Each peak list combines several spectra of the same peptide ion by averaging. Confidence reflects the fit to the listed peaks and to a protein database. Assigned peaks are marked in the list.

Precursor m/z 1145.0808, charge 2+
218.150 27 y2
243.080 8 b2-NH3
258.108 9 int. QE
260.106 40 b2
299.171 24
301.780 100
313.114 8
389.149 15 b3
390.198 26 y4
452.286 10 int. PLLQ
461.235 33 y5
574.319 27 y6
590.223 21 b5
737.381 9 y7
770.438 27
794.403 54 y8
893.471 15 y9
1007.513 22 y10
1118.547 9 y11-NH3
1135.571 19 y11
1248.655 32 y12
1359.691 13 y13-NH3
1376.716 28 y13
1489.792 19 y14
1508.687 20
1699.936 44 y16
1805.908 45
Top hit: MQENSPLLQLQNVGYLAGDAK
Reliability: confident, 99%
Mods: none
Chemical formula: C99H161N27O33S
Monoisotopic mass: 2288.1471 Da
Bond coverage: 15 of 20
From protein: Probable iron export ATP-binding protein FetA (fetA, P77279)
Residues: 1-21
Organism: Escherichia coli
Stretches of unproven order: M1-Q2, N4-S5, P6-L7, G18-D19, A20-K21

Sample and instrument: organism=Escherichia coli. MS/MS fragmentation: HCD.